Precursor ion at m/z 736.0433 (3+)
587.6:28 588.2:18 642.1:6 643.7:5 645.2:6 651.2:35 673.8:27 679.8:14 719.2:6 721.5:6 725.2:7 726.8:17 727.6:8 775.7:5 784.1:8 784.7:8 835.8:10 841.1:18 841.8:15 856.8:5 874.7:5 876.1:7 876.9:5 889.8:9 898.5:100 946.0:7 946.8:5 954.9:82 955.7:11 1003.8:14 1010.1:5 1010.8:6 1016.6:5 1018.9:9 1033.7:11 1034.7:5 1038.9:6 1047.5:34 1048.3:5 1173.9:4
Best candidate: LGQLNNDYDPLKNEFQVAK [0.99]
Elemental formula: C98H152N26O32 | Theoretical neutral mass: 2205.1066 Da | Precursor mass error: +0.7 ppm | Share of listed intensity explained: 38% | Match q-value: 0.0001 | Order not shown by the fragments: L4-N5, P10-N13, E14-K19
Peak labels:
mz,ion
587.6,y10^2+
645.2,y11^2+
721.5,y6
726.8,y12^2+
784.1,y13^2+
841.1,y14^2+
954.9,y16^2+
1018.9,y17^2+
1033.7,b9
1034.7,b9 13C
1047.5,y18^2+

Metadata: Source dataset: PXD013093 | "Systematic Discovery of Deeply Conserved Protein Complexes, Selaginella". Sample from Selaginella moellendorffii. Experimental condition: run type: fraction series; material: green tissue; extract: native protein extract, size exclusion chromatography; fraction: SEC fraction 26. The digesting enzyme was trypsin. Mass spectrometer: Orbitrap Fusion Lumos. Fragments were measured at unit resolution, so match them within 0.5 m/z.